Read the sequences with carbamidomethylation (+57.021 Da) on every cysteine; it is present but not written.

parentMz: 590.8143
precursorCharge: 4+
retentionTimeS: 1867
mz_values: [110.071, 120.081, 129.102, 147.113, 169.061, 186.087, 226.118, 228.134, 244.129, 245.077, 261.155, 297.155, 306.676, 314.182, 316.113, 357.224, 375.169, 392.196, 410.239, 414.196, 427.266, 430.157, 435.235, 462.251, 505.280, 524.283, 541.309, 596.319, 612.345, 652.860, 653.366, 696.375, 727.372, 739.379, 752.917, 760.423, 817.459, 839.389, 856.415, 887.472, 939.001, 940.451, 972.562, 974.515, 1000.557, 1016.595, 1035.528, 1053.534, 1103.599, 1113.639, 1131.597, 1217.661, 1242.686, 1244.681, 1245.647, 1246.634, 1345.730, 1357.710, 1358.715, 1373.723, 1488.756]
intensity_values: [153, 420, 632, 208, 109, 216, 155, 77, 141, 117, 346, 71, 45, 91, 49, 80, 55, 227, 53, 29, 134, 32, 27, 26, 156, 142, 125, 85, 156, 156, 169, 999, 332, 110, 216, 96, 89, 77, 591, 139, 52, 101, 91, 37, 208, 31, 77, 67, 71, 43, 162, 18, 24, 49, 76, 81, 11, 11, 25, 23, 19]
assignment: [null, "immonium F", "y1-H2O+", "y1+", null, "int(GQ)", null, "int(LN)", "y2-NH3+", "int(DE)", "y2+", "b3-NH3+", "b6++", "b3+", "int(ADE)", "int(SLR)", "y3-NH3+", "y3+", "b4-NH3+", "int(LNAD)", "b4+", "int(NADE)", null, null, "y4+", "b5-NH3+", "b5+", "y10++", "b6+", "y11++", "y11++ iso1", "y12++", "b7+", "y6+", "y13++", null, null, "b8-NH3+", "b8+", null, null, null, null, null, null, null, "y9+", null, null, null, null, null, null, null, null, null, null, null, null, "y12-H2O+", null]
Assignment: KGQLNADEISLRPAQSFLMNK
Match confidence: 0.99
Mods: none
Molecular formula: C102H170N30O32S
Precursor error: -1.6 ppm
Cleavages seen: 15 of 20
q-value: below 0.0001
Protein match: Eukaryotic translation initiation factor 4 gamma 2 (EIF4G2, P78344)
Organism: Homo sapiens
Neutral mass: 2359.228 Da
Order taken from the database: K1-Q3, P13-Q15, S16-F17

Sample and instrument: Species: Homo sapiens. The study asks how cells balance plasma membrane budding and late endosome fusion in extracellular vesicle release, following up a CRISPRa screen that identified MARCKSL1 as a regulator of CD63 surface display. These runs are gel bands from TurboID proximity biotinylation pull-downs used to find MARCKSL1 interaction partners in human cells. enzyme=trypsin. The fragmentation method was HCD.